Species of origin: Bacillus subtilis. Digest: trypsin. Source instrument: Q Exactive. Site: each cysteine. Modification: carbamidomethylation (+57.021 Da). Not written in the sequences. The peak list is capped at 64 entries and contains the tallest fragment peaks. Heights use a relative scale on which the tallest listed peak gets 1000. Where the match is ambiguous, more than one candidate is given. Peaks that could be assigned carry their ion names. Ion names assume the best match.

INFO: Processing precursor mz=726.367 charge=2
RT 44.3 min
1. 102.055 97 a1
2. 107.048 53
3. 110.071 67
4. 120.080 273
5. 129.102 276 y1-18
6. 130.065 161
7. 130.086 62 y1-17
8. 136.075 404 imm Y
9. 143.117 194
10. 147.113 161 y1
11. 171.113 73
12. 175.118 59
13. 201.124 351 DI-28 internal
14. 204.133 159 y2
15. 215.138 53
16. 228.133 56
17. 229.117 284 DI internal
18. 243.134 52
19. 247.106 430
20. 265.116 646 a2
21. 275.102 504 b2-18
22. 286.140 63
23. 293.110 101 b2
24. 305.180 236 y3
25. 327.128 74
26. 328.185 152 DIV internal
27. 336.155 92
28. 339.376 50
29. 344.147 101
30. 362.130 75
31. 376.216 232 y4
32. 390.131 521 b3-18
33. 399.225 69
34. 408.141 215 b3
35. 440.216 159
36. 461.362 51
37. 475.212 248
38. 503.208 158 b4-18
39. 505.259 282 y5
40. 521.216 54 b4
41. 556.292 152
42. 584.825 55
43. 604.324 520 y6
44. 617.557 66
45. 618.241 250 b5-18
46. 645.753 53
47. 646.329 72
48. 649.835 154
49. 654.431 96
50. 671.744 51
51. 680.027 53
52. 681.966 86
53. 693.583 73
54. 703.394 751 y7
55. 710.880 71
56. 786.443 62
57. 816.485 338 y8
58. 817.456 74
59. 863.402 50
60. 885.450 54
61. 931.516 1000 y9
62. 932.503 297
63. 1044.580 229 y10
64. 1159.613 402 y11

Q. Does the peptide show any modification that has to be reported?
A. No, none.

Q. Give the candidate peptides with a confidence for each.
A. EYDIDIVVEATGK
Estimated probability: 99%

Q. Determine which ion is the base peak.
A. What appears at m/z 931.516 is y9, namely the last 9 residues (DIVVEATGK), charge 1+.